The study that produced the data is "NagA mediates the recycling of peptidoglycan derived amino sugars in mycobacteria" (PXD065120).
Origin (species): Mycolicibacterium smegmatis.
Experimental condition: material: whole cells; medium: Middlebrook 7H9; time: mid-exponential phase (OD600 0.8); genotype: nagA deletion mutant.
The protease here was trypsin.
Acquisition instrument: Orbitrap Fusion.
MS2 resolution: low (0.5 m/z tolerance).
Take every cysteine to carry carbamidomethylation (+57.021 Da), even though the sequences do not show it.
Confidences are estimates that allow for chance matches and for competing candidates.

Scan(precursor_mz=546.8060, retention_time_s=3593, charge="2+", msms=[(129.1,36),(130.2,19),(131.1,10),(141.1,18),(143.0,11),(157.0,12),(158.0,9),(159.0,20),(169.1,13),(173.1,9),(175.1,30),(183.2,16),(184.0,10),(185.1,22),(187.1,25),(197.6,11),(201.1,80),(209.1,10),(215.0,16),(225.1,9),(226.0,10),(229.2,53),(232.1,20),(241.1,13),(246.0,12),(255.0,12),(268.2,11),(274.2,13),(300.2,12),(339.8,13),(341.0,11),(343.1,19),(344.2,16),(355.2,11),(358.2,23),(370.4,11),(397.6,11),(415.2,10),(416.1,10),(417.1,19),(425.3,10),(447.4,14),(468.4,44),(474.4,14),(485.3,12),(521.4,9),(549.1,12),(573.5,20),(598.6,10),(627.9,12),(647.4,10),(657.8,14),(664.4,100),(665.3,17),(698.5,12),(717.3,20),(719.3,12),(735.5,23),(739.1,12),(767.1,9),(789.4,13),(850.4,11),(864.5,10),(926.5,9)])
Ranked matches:
- DLEAPVPVPR (0.99)
PTMs: none | Elemental formula: C49H81N13O15 | Error: -0.1 ppm | Matched intensity: 35% | Bond coverage: 5 of 9 | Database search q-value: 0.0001 | Residues the ladder does not order: D1-L2, P5-V6, P7-P9
What each peak is: y6 = 664.4; a2 = 201.1; b2 = 229.2; y4 = 468.4; y1 = 175.1; b3 = 358.2; y7 = 735.5; y6+i = 665.3; y6-NH3 = 647.4; y8 = 864.5